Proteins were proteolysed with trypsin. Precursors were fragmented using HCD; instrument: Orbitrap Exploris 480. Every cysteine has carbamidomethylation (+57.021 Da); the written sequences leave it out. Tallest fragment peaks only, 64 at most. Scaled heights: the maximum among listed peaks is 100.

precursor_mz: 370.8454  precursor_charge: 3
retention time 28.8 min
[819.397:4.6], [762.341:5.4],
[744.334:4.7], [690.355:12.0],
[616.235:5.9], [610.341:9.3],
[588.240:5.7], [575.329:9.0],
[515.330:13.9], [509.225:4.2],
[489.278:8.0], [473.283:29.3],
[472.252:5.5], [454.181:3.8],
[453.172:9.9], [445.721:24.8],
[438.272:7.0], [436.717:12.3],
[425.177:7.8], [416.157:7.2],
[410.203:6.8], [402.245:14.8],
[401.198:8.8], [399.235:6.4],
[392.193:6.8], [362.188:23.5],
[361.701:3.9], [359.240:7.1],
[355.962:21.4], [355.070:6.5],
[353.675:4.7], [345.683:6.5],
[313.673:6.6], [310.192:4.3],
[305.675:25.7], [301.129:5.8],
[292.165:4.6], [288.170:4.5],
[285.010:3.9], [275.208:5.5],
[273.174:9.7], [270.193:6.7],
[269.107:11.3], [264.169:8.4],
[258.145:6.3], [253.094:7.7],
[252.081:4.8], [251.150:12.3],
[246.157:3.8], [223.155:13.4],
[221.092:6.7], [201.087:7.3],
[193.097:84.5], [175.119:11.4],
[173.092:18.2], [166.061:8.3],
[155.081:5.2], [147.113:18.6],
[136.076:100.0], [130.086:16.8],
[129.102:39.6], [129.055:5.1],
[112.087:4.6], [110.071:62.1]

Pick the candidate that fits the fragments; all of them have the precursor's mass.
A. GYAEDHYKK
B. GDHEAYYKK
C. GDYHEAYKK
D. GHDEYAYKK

The answer is A. Totals of matched b and y ions: 11 for A, 3 for B, 3 for C and 3 for D.

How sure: almost certain
Ions assigned: 110.071 immonium H; 129.102 y1-H2O; 130.086 y1-NH3; 136.076 immonium Y; 147.113 y1; 173.092 internal-AE-CO; 193.097 a2; 201.087 internal-AE; 221.092 b2; 253.094 internal-DH; 264.169 internal-YK-CO; 275.208 y2; 288.170 y4 2+; 292.165 internal-YK; 301.129 internal-HY; 345.683 y5 2+; 401.198 y6-H2O 2+; 410.203 y6 2+; 416.157 internal-DHY; 436.717 y7-H2O 2+; 438.272 y3; 445.721 y7 2+; 453.172 internal-AEDH; 575.329 y4; 690.355 y5; 819.397 y6